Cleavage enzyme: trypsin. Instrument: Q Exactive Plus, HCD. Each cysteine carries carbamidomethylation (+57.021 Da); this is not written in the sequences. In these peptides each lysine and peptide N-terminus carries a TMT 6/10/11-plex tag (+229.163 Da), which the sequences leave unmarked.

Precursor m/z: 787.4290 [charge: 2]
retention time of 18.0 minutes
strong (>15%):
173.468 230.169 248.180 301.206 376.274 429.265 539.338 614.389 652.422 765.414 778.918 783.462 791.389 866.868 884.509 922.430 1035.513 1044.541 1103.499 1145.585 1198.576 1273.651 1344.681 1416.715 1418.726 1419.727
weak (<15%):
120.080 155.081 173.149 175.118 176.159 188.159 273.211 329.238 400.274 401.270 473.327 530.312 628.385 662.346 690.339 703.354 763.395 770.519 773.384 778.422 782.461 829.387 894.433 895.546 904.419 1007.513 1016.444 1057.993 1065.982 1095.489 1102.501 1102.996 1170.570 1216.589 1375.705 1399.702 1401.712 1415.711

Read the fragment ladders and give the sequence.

From precursor m/z 787.4290 and charge 2+, the neutral mass comes to 1572.843 Da.

y ladder, read from the C-terminal end, beginning with water plus a proton (19.018):
y1 376.274: +357.256 = K(+229.16)
y2 539.338: +163.064 = Y
y3 652.422: +113.084 = L/I
y4 783.462: +131.040 = M
y5 884.509: +101.047 = T
y6 1044.541: +160.032 = C(+57.02)
y7 1145.585: +101.044 = T
y8 1273.651: +128.066 = Q
Step from the final y ion to the whole peptide (MH+): 300.20 = A with the terminal +229.16

Take a proton (1.007) as the start and read the b series from the N-terminus:
b1 301.206: +300.199 = A with the terminal +229.16
b2 429.265: +128.059 = Q
b3 530.312: +101.047 = T
b4 690.339: +160.027 = C(+57.02)
b5 791.389: +101.050 = T
b6 922.430: +131.041 = M
b7 1035.513: +113.083 = L/I
b8 1198.576: +163.063 = Y
Delta (MH+ - H2O - last b): 357.26 = K(+229.16)

Matched to AQTCTMIYK, 1572.841 Da calc. The ladders do not distinguish L from I.

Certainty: secure
Fragment ions:
cleaved tag 230.169
a1 273.211
b1 301.206
y1 376.274
a2 401.270
b2 429.265
b3 530.312
y2 539.338
y3 652.422
a4 662.346
b4 690.339
a5 763.395
b5-18 773.384
parent-18^2 778.422
parent-17^2 778.918
y4 783.462
b5 791.389
y5 884.509
a6 894.433
b6-18 904.419
b6 922.430
a7 1007.513
b7 1035.513
y6 1044.541
y7 1145.585
b8 1198.576
y8 1273.651